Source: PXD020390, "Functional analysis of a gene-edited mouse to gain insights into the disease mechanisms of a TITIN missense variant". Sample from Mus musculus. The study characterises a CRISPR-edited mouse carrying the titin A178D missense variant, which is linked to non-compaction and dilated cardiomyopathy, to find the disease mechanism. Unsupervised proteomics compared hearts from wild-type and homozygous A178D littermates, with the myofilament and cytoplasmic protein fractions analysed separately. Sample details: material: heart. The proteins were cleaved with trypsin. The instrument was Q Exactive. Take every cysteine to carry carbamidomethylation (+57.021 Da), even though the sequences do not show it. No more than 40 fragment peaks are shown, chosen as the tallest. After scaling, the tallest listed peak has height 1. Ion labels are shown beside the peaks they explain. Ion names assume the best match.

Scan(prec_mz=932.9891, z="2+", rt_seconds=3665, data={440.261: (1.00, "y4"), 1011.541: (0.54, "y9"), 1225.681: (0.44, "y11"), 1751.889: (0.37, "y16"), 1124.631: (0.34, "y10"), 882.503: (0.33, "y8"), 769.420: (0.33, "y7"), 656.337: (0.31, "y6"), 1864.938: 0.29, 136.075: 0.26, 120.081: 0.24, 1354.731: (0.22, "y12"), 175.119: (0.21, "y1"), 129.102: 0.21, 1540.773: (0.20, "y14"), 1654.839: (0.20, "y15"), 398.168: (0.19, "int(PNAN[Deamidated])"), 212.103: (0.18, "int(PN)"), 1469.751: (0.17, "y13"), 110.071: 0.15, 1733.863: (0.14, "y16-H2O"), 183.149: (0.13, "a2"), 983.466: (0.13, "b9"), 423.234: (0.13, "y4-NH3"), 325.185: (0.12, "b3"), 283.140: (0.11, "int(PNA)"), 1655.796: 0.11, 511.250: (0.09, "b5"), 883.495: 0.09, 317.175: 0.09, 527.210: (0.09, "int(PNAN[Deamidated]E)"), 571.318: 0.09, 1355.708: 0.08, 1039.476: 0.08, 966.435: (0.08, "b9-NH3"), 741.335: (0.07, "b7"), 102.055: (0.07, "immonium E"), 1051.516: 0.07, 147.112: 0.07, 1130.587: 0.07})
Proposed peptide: LPNAN[Deamidated]ETLELLSEPPAR
Confidence: high
Molecular formula: C81H133N21O29
Calculated mass: 1863.9578 Da
Explained intensity: 77%
Bonds covered: 13 of 16
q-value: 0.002
Protein's organism: Mus musculus
Residues whose order the peaks leave open: S12-E13, P14-A16